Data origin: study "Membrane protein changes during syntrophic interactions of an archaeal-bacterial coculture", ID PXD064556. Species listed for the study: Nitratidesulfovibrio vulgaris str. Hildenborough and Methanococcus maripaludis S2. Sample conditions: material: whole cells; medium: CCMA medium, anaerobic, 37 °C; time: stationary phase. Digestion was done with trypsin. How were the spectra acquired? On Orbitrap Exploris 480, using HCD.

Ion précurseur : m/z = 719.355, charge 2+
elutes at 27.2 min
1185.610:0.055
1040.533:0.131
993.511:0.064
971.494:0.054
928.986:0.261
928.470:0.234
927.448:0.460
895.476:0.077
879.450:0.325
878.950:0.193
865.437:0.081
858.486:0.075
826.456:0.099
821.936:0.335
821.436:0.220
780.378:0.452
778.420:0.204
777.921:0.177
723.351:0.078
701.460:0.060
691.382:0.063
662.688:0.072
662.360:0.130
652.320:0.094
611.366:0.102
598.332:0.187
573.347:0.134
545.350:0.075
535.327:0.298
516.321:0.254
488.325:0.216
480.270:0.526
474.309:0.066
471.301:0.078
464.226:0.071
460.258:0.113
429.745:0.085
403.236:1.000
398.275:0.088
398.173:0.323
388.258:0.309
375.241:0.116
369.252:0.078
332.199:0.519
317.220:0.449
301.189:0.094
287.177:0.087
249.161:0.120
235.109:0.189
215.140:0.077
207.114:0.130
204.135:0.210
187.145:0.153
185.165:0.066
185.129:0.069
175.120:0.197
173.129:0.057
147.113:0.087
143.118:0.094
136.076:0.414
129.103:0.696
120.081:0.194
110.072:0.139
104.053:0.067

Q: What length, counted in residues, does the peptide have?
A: 13 amino acid residues.

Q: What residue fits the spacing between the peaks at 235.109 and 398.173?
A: The gap amounts to 163.064; the matching residue is tyrosine (Y) at residue mass 163.063.

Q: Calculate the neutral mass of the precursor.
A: 1436.695 Da, found by subtracting 1.00728 from the m/z and multiplying the difference by 2.

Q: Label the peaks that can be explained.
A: 110.072 -> immonium H; 120.081 -> immonium F; 136.076 -> immonium Y; 175.120 -> y1; 207.114 -> a2; 235.109 -> b2; 398.173 -> b3; 464.226 -> y9^2; 480.270 -> y4; 652.320 -> y6; 723.351 -> y7; 780.378 -> y8; 927.448 -> y9; 1040.533 -> y10

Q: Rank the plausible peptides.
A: AYYLFGAGDPAHR
Confidence: 0.99
Other contenders: -

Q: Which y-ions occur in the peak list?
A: y1, y4, y6, y7, y8, y9 and y10.

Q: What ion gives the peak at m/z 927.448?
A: The identity of the m/z 927.448 peak is y9: the last 9 residues (FGAGDPAHR), charge 1+.

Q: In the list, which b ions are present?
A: b2 and b3.